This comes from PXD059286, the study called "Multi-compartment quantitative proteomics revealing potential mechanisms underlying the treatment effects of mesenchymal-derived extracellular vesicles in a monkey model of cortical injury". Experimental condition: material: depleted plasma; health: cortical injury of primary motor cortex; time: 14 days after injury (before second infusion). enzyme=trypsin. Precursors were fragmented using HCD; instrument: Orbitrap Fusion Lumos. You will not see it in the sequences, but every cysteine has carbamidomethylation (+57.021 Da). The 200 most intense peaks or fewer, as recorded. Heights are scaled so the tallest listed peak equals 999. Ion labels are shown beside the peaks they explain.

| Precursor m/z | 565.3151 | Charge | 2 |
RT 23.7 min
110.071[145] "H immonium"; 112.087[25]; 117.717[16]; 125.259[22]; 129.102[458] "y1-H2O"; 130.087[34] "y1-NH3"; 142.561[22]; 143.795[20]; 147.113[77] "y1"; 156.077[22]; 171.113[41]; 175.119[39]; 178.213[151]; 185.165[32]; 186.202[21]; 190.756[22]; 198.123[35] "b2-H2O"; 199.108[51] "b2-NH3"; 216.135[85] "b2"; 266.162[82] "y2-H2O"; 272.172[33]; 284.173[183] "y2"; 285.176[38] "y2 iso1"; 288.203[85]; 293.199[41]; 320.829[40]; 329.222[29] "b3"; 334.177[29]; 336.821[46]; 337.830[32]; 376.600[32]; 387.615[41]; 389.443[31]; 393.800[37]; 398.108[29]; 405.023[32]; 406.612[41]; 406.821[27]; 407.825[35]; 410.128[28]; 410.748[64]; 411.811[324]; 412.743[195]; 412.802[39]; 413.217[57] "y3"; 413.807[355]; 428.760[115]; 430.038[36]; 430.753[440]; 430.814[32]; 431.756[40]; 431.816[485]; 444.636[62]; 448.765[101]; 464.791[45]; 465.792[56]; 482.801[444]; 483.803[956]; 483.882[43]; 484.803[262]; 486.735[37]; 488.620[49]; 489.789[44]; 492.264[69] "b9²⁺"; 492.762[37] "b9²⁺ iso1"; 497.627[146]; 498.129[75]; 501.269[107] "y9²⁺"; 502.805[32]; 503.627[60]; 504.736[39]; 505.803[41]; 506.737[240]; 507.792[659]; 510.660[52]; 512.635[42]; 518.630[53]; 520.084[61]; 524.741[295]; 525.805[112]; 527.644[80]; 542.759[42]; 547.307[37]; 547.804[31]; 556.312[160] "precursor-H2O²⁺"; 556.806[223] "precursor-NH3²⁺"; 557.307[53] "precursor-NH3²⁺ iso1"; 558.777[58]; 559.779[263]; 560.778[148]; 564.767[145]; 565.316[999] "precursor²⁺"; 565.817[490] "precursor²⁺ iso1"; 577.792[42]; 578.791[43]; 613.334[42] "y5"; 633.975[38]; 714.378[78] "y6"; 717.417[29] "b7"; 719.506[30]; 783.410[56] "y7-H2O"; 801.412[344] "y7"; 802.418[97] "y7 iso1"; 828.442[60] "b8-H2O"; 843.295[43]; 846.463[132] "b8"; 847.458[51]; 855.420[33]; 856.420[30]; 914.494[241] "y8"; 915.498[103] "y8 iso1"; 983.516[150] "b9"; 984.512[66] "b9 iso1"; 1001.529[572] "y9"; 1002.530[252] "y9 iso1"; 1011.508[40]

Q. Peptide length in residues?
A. 10 residues in total.

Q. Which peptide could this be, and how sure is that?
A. KSISTSLEHK (prob. 0.99)

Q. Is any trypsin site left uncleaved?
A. The sequence shows 1: after K1.

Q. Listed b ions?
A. b2, b3, b7, b8 and b9.

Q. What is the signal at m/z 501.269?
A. Assignment for m/z 501.269: y9²⁺, i.e. the last 9 residues (SISTSLEHK), charge 2+.